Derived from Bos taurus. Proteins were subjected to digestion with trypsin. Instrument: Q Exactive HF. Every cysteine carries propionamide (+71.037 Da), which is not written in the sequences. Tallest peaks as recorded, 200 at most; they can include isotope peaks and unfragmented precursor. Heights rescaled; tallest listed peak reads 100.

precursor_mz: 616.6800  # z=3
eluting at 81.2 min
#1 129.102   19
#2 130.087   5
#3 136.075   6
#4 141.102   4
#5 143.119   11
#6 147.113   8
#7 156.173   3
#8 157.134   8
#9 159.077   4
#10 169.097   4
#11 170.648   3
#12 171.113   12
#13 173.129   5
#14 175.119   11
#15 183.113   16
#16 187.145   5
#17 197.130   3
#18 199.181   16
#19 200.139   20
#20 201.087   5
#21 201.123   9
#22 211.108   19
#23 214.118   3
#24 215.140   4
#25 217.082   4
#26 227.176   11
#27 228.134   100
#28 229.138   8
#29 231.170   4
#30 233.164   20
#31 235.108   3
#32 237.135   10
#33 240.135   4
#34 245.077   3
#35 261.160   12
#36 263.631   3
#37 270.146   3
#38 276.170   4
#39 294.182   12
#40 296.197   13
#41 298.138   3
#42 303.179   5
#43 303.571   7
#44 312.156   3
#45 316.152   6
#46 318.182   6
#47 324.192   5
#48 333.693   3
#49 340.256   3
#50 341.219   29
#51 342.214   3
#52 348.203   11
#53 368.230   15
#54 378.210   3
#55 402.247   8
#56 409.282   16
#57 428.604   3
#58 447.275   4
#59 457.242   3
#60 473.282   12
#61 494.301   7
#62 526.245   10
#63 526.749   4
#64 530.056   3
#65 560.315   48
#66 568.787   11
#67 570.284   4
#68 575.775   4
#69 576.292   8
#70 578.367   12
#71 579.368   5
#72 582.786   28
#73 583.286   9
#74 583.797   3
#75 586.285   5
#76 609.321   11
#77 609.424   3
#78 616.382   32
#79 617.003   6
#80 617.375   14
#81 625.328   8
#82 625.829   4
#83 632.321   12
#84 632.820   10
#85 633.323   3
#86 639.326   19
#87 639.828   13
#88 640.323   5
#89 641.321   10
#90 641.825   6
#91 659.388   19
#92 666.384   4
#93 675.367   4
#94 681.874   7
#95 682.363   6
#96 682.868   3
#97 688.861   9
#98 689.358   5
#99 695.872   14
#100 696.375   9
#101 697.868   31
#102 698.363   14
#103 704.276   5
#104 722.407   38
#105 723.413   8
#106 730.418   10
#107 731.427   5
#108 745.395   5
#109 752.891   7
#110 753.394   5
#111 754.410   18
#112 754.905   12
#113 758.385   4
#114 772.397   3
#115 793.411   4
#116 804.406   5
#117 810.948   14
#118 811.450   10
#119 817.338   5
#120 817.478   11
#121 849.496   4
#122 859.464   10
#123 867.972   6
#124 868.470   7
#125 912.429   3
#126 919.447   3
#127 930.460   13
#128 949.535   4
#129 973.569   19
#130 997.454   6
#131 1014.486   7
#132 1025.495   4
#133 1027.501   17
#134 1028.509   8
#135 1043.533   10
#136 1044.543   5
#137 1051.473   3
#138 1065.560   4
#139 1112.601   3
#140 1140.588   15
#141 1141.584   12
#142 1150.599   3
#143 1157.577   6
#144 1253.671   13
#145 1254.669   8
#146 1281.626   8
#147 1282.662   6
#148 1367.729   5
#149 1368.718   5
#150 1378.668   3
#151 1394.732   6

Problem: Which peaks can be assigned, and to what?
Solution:
m/z 231.170: y_2 +VI
m/z 368.230: y_3 +H
m/z 578.367: y_5 +PL
m/z 849.496: y_7 +RD
m/z 1065.560: y_9 +TD
m/z 641.321: y_11++ +SE
m/z 1394.732: y_12 +L
m/z 697.868: y_12++
m/z 754.410: y_13++ +I
m/z 810.948: y_14++ +I
m/z 867.972: y_15++ +N
m/z 228.134: b_2 +IN
m/z 341.219: b_3 +I
m/z 1367.729: b_12
m/z 632.321: y_11-H2O++
m/z 688.861: y_12-H2O++
m/z 859.464: y_15-NH3++
m/z 211.108: b_2-NH3
m/z 324.192: b_3-NH3
m/z 200.139: a_2
m/z 348.203: internal PLH
m/z 447.275: internal PLHV
m/z 229.138: b_2 M+1
m/z 579.368: y_5 M+1
m/z 632.820: y_11-H2O++ M+1
m/z 633.323: y_11-H2O++ M+2
m/z 641.825: y_11++ M+1
m/z 689.358: y_12-H2O++ M+1
m/z 698.363: y_12++ M+1
m/z 754.905: y_13++ M+1
m/z 811.450: y_14++ M+1
m/z 868.470: y_15++ M+1

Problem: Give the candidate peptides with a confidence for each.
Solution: INIILSETDRDPLHVI
Posterior probability: 99%
Lower-ranked matches: none
Apparently also in the isolation window: IFSEVVEDAEAVSAVQR [z=3] - y_1 175.119, b_2 261.160, y_2 303.179, y_3 402.247, y_4 473.282, y_5 560.315, y_6 659.388, b_6 675.367, y_7 730.418, b_8 919.447